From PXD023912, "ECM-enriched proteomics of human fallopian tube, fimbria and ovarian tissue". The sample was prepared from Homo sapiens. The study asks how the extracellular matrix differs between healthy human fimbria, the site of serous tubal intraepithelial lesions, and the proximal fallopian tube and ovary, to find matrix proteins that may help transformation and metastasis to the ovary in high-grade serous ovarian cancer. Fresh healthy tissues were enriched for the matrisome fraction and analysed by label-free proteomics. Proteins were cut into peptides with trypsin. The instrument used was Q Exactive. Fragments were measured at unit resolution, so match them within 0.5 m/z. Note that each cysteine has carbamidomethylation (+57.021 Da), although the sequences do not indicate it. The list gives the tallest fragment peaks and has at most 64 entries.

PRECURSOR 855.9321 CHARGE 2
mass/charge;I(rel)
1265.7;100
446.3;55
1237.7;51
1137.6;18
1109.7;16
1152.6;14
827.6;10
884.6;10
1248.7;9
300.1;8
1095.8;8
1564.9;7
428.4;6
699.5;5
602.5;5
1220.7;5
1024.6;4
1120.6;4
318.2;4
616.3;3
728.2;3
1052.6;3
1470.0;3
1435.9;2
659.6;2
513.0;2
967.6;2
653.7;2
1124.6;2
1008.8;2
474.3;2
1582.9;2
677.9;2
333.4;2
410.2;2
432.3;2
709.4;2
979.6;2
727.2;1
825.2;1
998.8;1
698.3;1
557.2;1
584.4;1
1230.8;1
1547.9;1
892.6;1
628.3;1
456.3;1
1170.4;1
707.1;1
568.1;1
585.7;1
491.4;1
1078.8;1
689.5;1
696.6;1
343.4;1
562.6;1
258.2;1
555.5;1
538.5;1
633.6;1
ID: GAP[Oxidation]GFRGPAGPNGIP[Oxidation]GEK, 40%; another sequence or form, 60%
Annotated peaks:
446.3	y4 or b5
602.5	b6
616.3	y6
659.6	b7
827.6	y8 or b9
884.6	y9 or b10
1052.6	y11
1095.8	b12
1109.7	y12
1152.6	b13
1237.7	a14
1248.7	b14-NH3 or y13-NH3
1265.7	y13 or b14
1435.9	b16
1470.0	y15